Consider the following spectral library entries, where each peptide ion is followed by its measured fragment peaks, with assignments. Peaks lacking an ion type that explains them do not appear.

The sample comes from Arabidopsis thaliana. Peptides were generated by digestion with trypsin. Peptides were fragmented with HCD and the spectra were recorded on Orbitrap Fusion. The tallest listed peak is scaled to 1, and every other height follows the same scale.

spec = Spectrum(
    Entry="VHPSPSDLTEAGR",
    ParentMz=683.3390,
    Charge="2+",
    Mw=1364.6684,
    masses=[1129.547, 237.134, 945.460, 209.139, 473.234, 110.071, 646.353, 1032.493, 565.278, 1111.531, 633.804, 533.261, 303.178, 235.119, 761.376, 185.091],
    heights=[1.000, 0.555, 0.163, 0.137, 0.099, 0.074, 0.068, 0.059, 0.056, 0.053, 0.049, 0.029, 0.028, 0.028, 0.026, 0.024],
    label=["y11", "b2", "y9", "a2", "y9²⁺", "immonium H", "y6", "y10", "y11²⁺", "y11-H2O", "y12²⁺", "y5", "y3", "int HP", "y7", "int PS"]
)
P(correct): 0.99

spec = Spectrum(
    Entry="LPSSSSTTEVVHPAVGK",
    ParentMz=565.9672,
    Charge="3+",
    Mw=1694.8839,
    masses=[471.293, 528.276, 743.377, 806.487, 791.901, 707.422, 1036.563, 183.149, 211.143, 608.355, 110.071, 304.683, 699.863, 204.132, 157.096],
    heights=[1.000, 0.897, 0.395, 0.358, 0.350, 0.328, 0.273, 0.259, 0.251, 0.235, 0.229, 0.217, 0.217, 0.177, 0.156],
    label=["y5", "y16³⁺", "y15²⁺", "y8", "y16²⁺", "y7", "y10", "a2", "b2", "y6", "immonium H", "y6²⁺", "y14²⁺", "y2", "int VG"]
)
P(correct): 0.99

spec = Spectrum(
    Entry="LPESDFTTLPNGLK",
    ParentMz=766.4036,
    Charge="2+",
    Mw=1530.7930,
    masses=[528.315, 1192.619, 709.863, 843.494, 1321.666, 429.163, 990.565, 183.149, 641.397, 1105.592, 700.860, 742.444, 211.144, 314.135, 511.289, 382.209, 269.124, 317.219, 340.183, 1418.694, 102.055, 873.402, 542.254, 891.406, 147.111, 129.102, 120.081, 701.345, 130.086],
    heights=[1.000, 0.482, 0.471, 0.313, 0.290, 0.250, 0.216, 0.198, 0.175, 0.172, 0.167, 0.155, 0.144, 0.140, 0.118, 0.095, 0.086, 0.084, 0.081, 0.079, 0.075, 0.074, 0.067, 0.066, 0.065, 0.057, 0.055, 0.054, 0.050],
    label=["y5", "y11", "y13²⁺", "y8", "y12", "int PESD", "y9", "a2", "y6", "y10", "y13-H2O²⁺", "y7", "b2", "int PES", "y5-NH3", "int LPNG", "int PNG", "y3", "b3", "y13", "immonium E", "b8-H2O", "b5", "b8", "y1", "y1-H2O", "immonium F", "y13-NH3²⁺", "y1-NH3"]
)
P(correct): 0.99

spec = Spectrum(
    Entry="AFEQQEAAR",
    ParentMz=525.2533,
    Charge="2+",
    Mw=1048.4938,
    masses=[191.118, 831.393, 120.081, 702.351, 574.294, 219.113, 446.235, 317.193, 175.119, 240.098, 813.384, 685.325, 246.156, 557.268, 342.675, 277.118, 684.341, 348.155, 84.044, 249.123, 814.371, 258.108, 102.055, 101.071, 368.156, 556.283, 481.221, 257.124, 489.738, 158.092, 407.688, 278.646, 405.176, 428.225, 329.144, 300.168, 343.167, 476.210, 351.682, 416.201, 229.131, 480.728, 386.170],
    heights=[1.000, 0.833, 0.744, 0.540, 0.521, 0.447, 0.269, 0.256, 0.172, 0.168, 0.168, 0.154, 0.146, 0.117, 0.101, 0.099, 0.084, 0.084, 0.083, 0.081, 0.073, 0.067, 0.064, 0.051, 0.049, 0.038, 0.032, 0.029, 0.029, 0.029, 0.029, 0.029, 0.027, 0.026, 0.025, 0.024, 0.023, 0.021, 0.017, 0.015, 0.014, 0.013, 0.012],
    label=["a2", "y7", "immonium F", "y6", "y5", "b2", "y4", "y3", "y1", "int EQ-H2O", "y7-H2O", "y6-NH3", "y2", "y5-NH3", "y6-H2O²⁺", "int FE", "y6-H2O", "b3", "immonium E-H2O", "int FE-CO", "y7-NH3", "int EQ", "immonium E", "immonium Q", "int EQQ-H2O", "y5-H2O", "y8-NH3²⁺", "int QQ", "y8²⁺", "y1-NH3", "y7-NH3²⁺", "y5-H2O²⁺", "int FEQ", "y4-H2O", "int QEA", "y3-NH3", "y6-NH3²⁺", "b4", "y6²⁺", "y7²⁺", "y2-NH3", "y8-H2O²⁺", "int EQQ"]
)
P(correct): 0.99